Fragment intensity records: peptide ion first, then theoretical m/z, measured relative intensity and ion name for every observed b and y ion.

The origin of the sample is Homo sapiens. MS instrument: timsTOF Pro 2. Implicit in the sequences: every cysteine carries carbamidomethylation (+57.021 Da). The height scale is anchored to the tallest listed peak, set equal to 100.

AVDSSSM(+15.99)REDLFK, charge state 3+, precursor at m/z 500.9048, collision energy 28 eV
294.18 69 y2
373.17 43 b4
407.27 67 y3
522.29 49 y4
608.29 100 y10(2+)
665.80 69 y11(2+)
715.34 85 y12(2+)
1094.44 25 b10
1330.59 35 y11

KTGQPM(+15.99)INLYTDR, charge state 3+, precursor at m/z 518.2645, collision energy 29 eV
391.19 37 y3
415.23 66 b4
512.28 100 b5
554.26 52 y4
659.32 52 b6
667.34 55 y5
781.38 51 y6
894.47 50 y7
999.53 37 b9

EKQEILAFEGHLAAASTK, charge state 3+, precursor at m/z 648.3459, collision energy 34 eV
248.16 33 y2
258.14 58 b2
335.19 52 y3
371.21 33 b6(2+)
386.20 72 b3
399.73 52 y8(2+)
406.23 21 y4
428.24 53 y9(2+)
477.27 30 y5
492.76 48 y10(2+)
515.25 56 b4
548.30 67 y6
566.29 64 y11(2+)
601.81 42 y12(2+)
628.33 43 b5
641.82 45 b11(2+)
658.35 100 y13(2+)
661.39 58 y7
714.90 95 y14(2+)
733.89 65 b13(2+)
741.41 45 b6
769.40 3 b14(2+)
779.42 33 y15(2+)
798.45 21 y8
812.45 35 b7
843.45 89 y16(2+)
855.47 39 y9
959.52 12 b8
984.51 70 y10
1131.58 3 y11
1145.58 21 b10
1202.62 28 y12
1282.64 32 b11

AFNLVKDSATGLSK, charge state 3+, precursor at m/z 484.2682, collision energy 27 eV
333.16 64 b3
347.23 39 y3
404.25 50 y4
446.24 56 b4
453.75 42 y9(2+)
503.28 50 y10(2+)
505.30 35 y5
545.31 8 b5
559.82 43 y11(2+)
576.34 100 y6
609.33 36 b12(2+)
616.85 38 y12(2+)
663.37 46 y7
673.40 11 b6
690.38 58 y13(2+)
778.39 56 y8
906.49 32 y9
1005.56 43 y10
1118.64 15 y11

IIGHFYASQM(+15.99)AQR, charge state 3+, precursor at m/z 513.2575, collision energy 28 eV
366.20 63 b6(2+)
368.67 73 y6(2+)
374.21 66 y3
404.19 36 y7(2+)
421.26 48 b4
521.25 78 y4
568.32 100 b5
582.78 72 b10(2+)
618.30 64 b11(2+)
627.79 52 y10(2+)
649.31 4 y5
656.30 85 y11(2+)
712.84 86 y12(2+)
731.39 92 b6
736.34 37 y6
802.42 46 b7
807.38 49 y7
889.46 36 b8
970.44 40 y8
1017.52 17 b9
1117.51 65 y9

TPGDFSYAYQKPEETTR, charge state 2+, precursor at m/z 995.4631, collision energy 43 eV
377.21 59 y3
518.22 32 b5
605.26 47 b6
732.35 100 y6
768.32 33 b7
860.45 15 y7
988.51 41 y8
1130.48 14 b10
1222.61 43 y10
1472.70 34 y12